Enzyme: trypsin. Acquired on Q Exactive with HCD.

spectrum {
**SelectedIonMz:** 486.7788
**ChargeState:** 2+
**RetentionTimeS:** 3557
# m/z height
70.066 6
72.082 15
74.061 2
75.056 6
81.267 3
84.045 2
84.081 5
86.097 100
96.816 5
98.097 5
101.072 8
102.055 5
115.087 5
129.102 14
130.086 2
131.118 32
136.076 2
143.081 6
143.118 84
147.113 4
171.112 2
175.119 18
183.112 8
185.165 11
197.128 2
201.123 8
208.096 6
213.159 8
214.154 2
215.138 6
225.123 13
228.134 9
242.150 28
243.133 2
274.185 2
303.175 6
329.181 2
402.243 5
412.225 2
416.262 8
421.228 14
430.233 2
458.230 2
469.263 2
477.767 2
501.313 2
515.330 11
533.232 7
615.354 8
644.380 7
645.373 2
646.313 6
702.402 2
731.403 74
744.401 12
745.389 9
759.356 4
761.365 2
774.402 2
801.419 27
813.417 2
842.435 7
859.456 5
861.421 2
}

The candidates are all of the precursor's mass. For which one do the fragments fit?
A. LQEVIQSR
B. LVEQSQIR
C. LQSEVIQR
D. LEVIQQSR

C

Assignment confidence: confident
Ion assignments: {"72.08": "V immonium", "84.05": "E-18 immonium", "86.10": "L/I immonium", "101.07": "Q immonium", "102.06": "E immonium", "175.12": "y1", "185.17": "int(VI-28)", "213.16": "int(VI)", "214.15": "a2", "225.12": "b2-17", "242.15": "b2", "303.18": "y2", "329.18": "b3", "416.26": "y3", "421.23": "y7-18^2+", "430.23": "y7^2+", "458.23": "b4", "477.77": "precursor-18^2+", "515.33": "y4", "731.40": "y6", "842.44": "y7-17", "859.46": "y7"}